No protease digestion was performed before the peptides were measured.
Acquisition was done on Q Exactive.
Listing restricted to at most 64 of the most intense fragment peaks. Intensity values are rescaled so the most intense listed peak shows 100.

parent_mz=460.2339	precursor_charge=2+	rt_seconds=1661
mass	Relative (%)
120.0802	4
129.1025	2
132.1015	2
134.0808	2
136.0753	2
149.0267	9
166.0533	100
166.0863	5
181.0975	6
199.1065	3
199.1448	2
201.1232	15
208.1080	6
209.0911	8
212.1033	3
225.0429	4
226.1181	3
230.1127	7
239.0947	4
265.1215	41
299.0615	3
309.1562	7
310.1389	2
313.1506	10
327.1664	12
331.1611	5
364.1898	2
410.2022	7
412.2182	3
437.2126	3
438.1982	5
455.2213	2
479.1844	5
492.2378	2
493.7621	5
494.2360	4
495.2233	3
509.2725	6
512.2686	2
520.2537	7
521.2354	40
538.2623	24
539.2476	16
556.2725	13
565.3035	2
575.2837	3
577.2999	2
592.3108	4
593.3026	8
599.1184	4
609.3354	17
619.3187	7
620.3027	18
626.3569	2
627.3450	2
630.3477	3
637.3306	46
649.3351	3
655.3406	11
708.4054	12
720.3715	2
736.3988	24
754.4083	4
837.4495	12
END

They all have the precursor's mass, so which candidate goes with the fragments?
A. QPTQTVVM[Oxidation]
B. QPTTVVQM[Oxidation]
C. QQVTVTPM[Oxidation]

QPTQTVVM[Oxidation], labeled A. Count the b and y ions that match: 9 for A, 6 for B and 2 for C.

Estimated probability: 99%
Peak assignments:
166.0533	y1
181.0975	PT-H2O internal
199.1065	PT internal
199.1448	VV internal
201.1232	y2-CH4SO
208.1080	b2-H2O
209.0911	b2-NH3
212.1033	TQ-H2O internal
226.1181	b2
230.1127	TQ internal
265.1215	y2
309.1562	b3-H2O
310.1389	b3-NH3
313.1506	TQT-H2O internal
327.1664	b3
331.1611	TQT internal
364.1898	y3
437.2126	b4-H2O
438.1982	b4-NH3
455.2213	b4
538.2623	b5-H2O
539.2476	b5-NH3
556.2725	b5
575.2837	y5-H2O
627.3450	a6
630.3477	y6-CH4SO
637.3306	b6-H2O
655.3406	b6
736.3988	b7-H2O
754.4083	b7